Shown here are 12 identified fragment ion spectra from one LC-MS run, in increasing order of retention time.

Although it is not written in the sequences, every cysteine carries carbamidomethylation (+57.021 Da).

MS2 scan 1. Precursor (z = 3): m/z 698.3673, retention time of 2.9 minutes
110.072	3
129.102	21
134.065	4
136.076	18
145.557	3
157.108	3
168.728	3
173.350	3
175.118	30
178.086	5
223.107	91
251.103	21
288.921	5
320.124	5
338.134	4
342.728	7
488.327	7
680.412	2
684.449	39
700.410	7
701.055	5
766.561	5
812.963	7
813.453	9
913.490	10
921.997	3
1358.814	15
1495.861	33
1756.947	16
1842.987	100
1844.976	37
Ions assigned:
110.072	immonium H
136.076	immonium Y
157.108	y1-H2O
175.118	y1
223.107	a2
251.103	b2
320.124	b3-H2O
338.134	b3
342.728	y6(2+)
488.327	y4
684.449	y6
812.963	y13(2+)
913.490	y15-NH3(2+)
921.997	y15(2+)
1358.814	y11
1495.861	y12
1842.987	y15
Candidate: SYSMEHFRWGKPVGKKR
Est. probability: 99%
PTMs: none
Share of listed intensity explained: 76%
From protein: Pro-opiomelanocortin (Pomc, P01193)

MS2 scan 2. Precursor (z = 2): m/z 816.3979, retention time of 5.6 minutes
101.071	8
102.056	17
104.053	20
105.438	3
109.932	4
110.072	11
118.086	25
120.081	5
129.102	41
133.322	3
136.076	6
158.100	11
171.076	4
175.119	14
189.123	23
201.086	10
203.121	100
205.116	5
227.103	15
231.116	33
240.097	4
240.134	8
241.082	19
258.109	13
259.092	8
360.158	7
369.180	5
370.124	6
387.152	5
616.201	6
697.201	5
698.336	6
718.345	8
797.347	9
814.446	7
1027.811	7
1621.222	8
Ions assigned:
101.071	immonium Q
102.056	immonium E
104.053	immonium M
118.086	y1
189.123	y2
201.086	int. EA
203.121	a2
227.103	int. PE
231.116	b2
240.097	int. QE-H2O
241.082	int. EE-H2O
258.109	int. QE
259.092	int. EE
360.158	b3
387.152	int. QEE
718.345	b6
Candidate: MVEEKTPEIQEEAV
Est. probability: 90%
PTMs: none
Share of listed intensity explained: 64%
From protein: Caldesmon 1 (Cald1, E9QA15)

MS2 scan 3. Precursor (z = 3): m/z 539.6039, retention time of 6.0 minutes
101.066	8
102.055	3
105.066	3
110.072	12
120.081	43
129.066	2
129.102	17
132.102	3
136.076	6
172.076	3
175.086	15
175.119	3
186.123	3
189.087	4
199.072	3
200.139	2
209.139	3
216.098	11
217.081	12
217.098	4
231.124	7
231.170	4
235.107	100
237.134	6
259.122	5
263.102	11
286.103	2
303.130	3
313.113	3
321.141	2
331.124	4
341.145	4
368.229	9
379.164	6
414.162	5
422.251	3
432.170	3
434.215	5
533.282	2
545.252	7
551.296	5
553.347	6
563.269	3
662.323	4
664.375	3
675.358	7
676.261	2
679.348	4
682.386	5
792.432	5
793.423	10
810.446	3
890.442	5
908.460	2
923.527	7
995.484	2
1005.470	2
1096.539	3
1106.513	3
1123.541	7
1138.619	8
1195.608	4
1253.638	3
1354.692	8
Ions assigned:
102.055	immonium E
110.072	immonium H
120.081	immonium F
132.102	y1
186.123	int. GK
189.087	int. TD-CO
199.072	int. TD-H2O
209.139	int. HV-CO
216.098	int. SQ
217.081	int. TD
231.170	y2
235.107	a2
237.134	int. HV
263.102	b2
313.113	int. DSQ-H2O
331.124	int. DSQ
368.229	y3
422.251	int. GKHV
432.170	int. TDSQ
553.347	y5
664.375	y6-H2O
676.261	b6-H2O
682.386	y6
792.432	y7-H2O
793.423	y7-NH3
810.446	y7
923.527	y8
1138.619	y10
1253.638	y11
1354.692	y12
Candidate: DFTDSQLQEGKHVI
Est. probability: 99%
PTMs: none
Share of listed intensity explained: 65%
From protein: Transgelin (Tagln, P37804)

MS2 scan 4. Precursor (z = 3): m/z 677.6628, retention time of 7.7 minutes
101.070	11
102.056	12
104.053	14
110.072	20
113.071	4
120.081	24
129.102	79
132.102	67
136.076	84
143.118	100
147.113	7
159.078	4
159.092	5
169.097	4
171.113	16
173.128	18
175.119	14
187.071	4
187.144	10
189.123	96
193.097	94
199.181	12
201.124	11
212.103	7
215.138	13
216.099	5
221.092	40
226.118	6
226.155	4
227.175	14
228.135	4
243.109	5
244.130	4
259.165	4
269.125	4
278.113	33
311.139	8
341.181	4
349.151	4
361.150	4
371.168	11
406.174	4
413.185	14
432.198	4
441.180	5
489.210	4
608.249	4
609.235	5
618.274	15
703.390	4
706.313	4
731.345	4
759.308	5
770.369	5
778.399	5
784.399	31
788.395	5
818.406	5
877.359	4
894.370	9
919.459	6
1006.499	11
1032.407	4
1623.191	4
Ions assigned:
101.070	immonium Q
102.056	immonium E
132.102	y1
136.076	immonium Y
159.078	int. GT
171.113	y2-H2O
173.128	int. LS-CO
187.071	int. GE
187.144	int. TL-CO
189.123	y2
193.097	a2
201.124	int. LS
215.138	int. TL
221.092	b2
243.109	int. GQG
244.130	int. DK
278.113	b3
349.151	int. YGQ
406.174	int. GYGQ
413.185	a4
441.180	b4
608.249	b6-H2O
609.235	b6-NH3
703.390	y7
894.370	b10-H2O
919.459	y9
1006.499	y10
Candidate: GYGYGQGAGTLSTDKGESLGI
Est. probability: 90%
PTMs: none
Share of listed intensity explained: 57%
From protein: Cysteine and glycine-rich protein 1 (Csrp1, P97315)

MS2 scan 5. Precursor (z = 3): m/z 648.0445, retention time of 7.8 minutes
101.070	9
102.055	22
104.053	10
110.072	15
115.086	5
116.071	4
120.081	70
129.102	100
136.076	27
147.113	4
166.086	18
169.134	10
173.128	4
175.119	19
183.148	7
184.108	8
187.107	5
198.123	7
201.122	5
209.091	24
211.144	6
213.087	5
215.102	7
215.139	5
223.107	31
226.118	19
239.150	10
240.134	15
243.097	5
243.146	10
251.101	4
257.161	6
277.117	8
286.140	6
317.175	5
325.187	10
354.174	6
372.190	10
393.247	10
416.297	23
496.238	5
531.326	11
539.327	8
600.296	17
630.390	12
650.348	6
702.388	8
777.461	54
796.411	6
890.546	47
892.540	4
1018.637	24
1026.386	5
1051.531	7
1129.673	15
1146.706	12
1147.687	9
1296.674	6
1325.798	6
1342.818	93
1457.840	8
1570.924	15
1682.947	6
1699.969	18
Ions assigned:
101.070	immonium Q
102.055	immonium E
120.081	immonium F
175.119	y1
187.107	int. VD-CO
213.087	int. DP
215.102	int. VD
226.118	b2-NH3
243.146	b2
257.161	y4-H2O(2+)
325.187	int. PVQ
354.174	b3-H2O
372.190	b3
416.297	y3
531.326	y4
600.296	b5
630.390	y5
777.461	y6
796.411	b7
890.546	y7
1018.637	y8
1129.673	y9-NH3
1146.706	y9
1325.798	y11-NH3
1342.818	y11
1457.840	y12
1570.924	y13
1682.947	y14-NH3
1699.969	y14
Candidate: NKELDPVQKLFVDKIR
Est. probability: 99%
PTMs: none
Share of listed intensity explained: 58%

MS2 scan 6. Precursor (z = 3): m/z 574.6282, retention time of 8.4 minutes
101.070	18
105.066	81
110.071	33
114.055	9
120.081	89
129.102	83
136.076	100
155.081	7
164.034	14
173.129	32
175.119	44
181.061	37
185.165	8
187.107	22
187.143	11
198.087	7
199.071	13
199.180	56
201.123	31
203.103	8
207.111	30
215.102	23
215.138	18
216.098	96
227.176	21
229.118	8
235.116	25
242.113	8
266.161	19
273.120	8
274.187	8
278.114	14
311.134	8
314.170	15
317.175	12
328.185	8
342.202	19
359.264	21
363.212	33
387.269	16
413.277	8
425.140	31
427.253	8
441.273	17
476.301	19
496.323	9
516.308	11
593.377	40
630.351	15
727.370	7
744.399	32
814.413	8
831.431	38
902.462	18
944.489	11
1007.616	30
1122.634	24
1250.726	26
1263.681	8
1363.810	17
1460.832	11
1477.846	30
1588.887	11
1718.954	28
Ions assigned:
101.070	immonium Q
110.071	immonium H
120.081	immonium F
136.076	immonium Y
198.087	b2-H2O
199.071	b2-NH3
216.098	b2
273.120	int. TNG
359.264	y3
363.212	int. PHK
476.301	int. PHKL
496.323	y4
593.377	y5
Candidate: SQFSLTNGMYPHKLV
Est. probability: 90%
PTMs: none
Share of listed intensity explained: 31%
From protein: Large ribosomal subunit protein eL6 (Rpl6, P47911)

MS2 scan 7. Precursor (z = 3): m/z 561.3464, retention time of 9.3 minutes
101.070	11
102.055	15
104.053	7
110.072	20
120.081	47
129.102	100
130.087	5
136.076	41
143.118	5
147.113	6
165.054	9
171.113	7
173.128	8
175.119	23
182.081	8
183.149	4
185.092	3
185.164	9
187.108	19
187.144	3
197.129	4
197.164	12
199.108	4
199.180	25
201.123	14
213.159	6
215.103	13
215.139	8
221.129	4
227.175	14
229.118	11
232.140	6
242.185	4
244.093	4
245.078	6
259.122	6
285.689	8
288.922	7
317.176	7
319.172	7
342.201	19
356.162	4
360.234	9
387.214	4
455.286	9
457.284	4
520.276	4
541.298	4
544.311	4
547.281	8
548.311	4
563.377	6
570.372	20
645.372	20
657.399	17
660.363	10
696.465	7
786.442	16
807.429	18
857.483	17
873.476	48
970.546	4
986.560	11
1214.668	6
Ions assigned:
102.055	immonium E
175.119	y1
232.140	y2
242.185	b2
285.689	y5(2+)
342.201	int. ILD
360.234	y3
455.286	int. IILD
548.311	b10-NH3(2+)
570.372	y5
657.399	y6
696.465	b6
786.442	y7
873.476	y8
986.560	y9
1214.668	y11
Candidate: KIILDLISESPIKGR
Est. probability: 99%
PTMs: none
Share of listed intensity explained: 28%
From protein: Heterogeneous nuclear ribonucleoprotein K (Hnrnpk, P61979)

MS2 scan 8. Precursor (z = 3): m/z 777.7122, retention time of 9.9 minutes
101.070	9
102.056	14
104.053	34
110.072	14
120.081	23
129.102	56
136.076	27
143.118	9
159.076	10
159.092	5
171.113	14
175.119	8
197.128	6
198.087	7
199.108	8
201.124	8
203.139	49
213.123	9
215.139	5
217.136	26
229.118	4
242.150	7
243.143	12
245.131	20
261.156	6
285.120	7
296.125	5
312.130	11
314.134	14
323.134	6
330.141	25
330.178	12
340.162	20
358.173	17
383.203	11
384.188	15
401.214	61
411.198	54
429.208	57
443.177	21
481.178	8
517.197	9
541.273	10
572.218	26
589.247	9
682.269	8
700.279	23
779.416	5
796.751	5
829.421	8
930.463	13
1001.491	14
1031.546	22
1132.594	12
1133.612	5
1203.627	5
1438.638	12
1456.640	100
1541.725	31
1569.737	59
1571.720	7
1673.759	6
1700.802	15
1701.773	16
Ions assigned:
101.070	immonium Q
102.056	immonium E
104.053	immonium M
159.076	b2
198.087	b3-H2O
203.139	y2
296.125	int. PTD-H2O
312.130	b5-H2O
314.134	int. PTD
330.141	b5
358.173	int. QATG
401.214	a6
411.198	b6-H2O
429.208	b6
443.177	int. PTDE
572.218	int. PTDEE
700.279	int. PTDEEQ
1001.491	y18(2+)
1031.546	y9
1132.594	y10
1203.627	y11
Candidate: ASGGGVPTDEEQATGLEREIMIA
Est. probability: 90%
PTMs: none
Share of listed intensity explained: 42%

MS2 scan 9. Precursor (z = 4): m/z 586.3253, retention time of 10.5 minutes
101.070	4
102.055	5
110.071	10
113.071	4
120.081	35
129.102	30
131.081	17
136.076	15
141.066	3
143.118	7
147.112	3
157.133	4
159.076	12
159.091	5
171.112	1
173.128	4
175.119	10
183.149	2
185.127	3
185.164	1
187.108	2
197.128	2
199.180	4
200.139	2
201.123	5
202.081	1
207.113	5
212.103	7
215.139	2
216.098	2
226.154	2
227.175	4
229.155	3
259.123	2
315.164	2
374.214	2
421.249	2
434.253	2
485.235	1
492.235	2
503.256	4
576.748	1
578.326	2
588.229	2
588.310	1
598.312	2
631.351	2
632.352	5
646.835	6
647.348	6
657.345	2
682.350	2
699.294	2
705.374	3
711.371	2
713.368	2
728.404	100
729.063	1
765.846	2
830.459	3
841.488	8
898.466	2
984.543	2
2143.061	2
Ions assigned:
101.070	immonium Q
102.055	immonium E
131.081	a2
141.066	b2-H2O
159.076	b2
173.128	int. LS-CO
175.119	y1
199.180	int. LI-CO
201.123	int. LS
202.081	int. SN
212.103	b3-H2O
216.098	int. TN
226.154	int. PK
227.175	int. LI
315.164	int. LSN
374.214	y3
421.249	y7(2+)
503.256	y4
578.326	y10(2+)
631.351	y5
711.371	y6-NH3
728.404	y6
841.488	y7
Candidate: ASASSTNLKDVLSNLIPKEQAR
Est. probability: 90%
PTMs: none
Share of listed intensity explained: 52%
From protein: Citrate synthase, mitochondrial (Cs, Q9CZU6)

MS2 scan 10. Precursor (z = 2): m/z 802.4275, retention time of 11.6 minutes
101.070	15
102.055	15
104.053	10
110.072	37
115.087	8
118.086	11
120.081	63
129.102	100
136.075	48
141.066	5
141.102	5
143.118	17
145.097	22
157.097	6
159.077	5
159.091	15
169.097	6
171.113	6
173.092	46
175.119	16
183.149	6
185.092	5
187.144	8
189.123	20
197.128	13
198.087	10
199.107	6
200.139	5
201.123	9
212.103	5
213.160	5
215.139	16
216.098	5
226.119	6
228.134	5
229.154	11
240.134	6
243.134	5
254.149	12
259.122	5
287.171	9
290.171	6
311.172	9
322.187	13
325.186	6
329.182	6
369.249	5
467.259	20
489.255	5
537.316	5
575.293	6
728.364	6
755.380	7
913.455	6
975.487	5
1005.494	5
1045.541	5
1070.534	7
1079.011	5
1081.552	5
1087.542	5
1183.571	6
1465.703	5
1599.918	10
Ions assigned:
118.086	y1
120.081	immonium F
141.066	b2-H2O
159.077	b2
171.113	y2-H2O
189.123	y2
198.087	b3-H2O
216.098	b3
228.134	int. GLG
290.171	y3
329.182	int. GGIT
467.259	b6-H2O
913.455	b12-H2O
Candidate: GTGVGLGGFGGAGVGGITAV
Est. probability: 90%
PTMs: none
Share of listed intensity explained: 21%
From protein: Keratin, type II cytoskeletal 8 (Krt8, P11679)

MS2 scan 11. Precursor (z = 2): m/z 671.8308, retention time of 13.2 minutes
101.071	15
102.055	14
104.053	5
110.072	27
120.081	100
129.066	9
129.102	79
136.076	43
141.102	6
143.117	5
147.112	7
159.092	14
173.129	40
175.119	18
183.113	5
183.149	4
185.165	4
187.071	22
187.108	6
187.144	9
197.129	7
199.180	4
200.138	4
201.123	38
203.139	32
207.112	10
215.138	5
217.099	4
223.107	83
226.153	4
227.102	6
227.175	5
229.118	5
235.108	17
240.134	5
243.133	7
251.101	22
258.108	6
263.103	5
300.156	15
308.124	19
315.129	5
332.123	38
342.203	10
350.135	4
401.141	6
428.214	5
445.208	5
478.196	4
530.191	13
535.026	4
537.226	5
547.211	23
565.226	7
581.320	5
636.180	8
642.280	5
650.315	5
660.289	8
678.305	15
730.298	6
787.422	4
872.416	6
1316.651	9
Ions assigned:
102.055	immonium E
120.081	immonium F
136.076	immonium Y
203.139	y2
223.107	a2
251.101	b2
258.108	int. AGE
300.156	int. GEL
308.124	b3
315.129	int. GAGE
332.123	int. DFS-H2O
342.203	int. LLD
350.135	int. DFS
537.226	a6
547.211	b6-H2O
565.226	b6
650.315	a7
660.289	b7-H2O
678.305	b7
Candidate: SYGAGELLDFSLA
Est. probability: 90%
PTMs: none
Share of listed intensity explained: 49%
From protein: Desmin (Des, P31001)

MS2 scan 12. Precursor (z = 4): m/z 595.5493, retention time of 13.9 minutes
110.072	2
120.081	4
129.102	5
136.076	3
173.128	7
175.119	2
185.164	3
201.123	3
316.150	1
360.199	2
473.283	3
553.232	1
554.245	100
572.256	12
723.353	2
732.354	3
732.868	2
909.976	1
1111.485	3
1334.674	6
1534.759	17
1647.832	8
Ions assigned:
136.076	immonium Y
173.128	a2
175.119	y1
201.123	b2
316.150	b3
360.199	y3
473.283	y4
723.353	y12-H2O(2+)
732.354	y12(2+)
1334.674	y11
1534.759	y13
1647.832	y14
Candidate: SLDMDGIIAEVRAQYEDIANR
Est. probability: 90%
PTMs: none
Share of listed intensity explained: 30%
From protein: Keratin, type II cytoskeletal 8 (Krt8, P11679)

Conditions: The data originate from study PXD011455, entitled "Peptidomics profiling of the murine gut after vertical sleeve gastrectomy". The analysed material came from Mus musculus. The study asks whether raised plasma GLP-1 and PYY after bariatric surgery come from changes in gut hormone production. Peptides were profiled in stomach, intestinal regions and pancreas of mice after vertical sleeve gastrectomy or sham surgery. The sample: extract: 80% acetonitrile supernatant, HLB solid phase extraction, reduced and alkylated peptides. The peptides were not produced by a protease digestion step. Measurements were performed with Q Exactive as the instrument.